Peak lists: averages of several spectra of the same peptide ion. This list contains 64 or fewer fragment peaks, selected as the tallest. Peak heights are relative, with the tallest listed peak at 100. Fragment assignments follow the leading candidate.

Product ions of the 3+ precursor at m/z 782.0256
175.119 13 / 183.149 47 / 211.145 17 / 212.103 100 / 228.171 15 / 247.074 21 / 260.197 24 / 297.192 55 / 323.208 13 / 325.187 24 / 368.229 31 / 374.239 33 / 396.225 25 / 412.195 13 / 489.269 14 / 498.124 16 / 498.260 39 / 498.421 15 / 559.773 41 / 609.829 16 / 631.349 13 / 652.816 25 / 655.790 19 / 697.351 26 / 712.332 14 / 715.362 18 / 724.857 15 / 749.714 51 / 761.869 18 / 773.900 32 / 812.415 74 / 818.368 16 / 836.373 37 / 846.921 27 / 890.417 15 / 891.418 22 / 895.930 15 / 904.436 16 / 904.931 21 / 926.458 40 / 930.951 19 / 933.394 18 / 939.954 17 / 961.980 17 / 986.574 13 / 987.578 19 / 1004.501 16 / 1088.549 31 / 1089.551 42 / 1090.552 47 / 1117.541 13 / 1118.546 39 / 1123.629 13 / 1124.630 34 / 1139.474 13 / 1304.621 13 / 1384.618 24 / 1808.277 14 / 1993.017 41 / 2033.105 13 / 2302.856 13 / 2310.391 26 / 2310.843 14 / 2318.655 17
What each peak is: {"260.197": "y2", "374.239": "y4", "489.269": "y5", "715.362": "y7", "812.415": "y8", "926.458": "y9", "697.351": "y7-18"}
Candidates:
- GPLADGIVIT(ph)PSH(ph)NPPEDGGIK 75%
- GPLADGIVITPS(ph)H(ph)NPPEDGGIK 15%
The peaks do not settle the modification site.
Organism: Escherichia coli

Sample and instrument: The sample was prepared from Escherichia coli. Fragmentation type: HCD.